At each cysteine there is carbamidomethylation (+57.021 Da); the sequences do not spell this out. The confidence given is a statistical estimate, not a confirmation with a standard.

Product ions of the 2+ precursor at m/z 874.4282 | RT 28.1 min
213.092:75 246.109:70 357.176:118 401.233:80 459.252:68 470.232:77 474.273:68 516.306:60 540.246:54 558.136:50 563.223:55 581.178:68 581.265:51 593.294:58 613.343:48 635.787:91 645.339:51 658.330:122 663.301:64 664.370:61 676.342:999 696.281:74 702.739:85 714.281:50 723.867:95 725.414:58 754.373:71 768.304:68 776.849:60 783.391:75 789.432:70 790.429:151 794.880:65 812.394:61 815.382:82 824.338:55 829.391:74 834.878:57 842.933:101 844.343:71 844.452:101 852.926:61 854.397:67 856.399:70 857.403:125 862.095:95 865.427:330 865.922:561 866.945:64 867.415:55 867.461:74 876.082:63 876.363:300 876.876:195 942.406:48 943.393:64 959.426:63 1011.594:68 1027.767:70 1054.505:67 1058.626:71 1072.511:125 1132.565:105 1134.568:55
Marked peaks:
- 357.176: b3
- 658.330: y6-H2O
- 676.342: y6
- 789.432: y7
- 865.427: parent-H2O++
- 865.922: parent-NH3++
- 942.406: b9-NH3
- 959.426: b9
- 1054.505: b10-H2O
- 1072.511: b10
- 1132.565: y10
Rank 1: QIDGTTDEVLPM(ox)GSLR (toss-up); alternatively QIDGTTDEVLPM(ox)GSIR (toss-up)

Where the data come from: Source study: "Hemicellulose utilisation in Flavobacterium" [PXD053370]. Taxon: Flavobacterium sp. F52. Sample conditions: strain: DSM2064 (UW101); material: whole cells; medium: minimal A medium with glucose. Proteins were cut into peptides with trypsin. MS used: Orbitrap Fusion.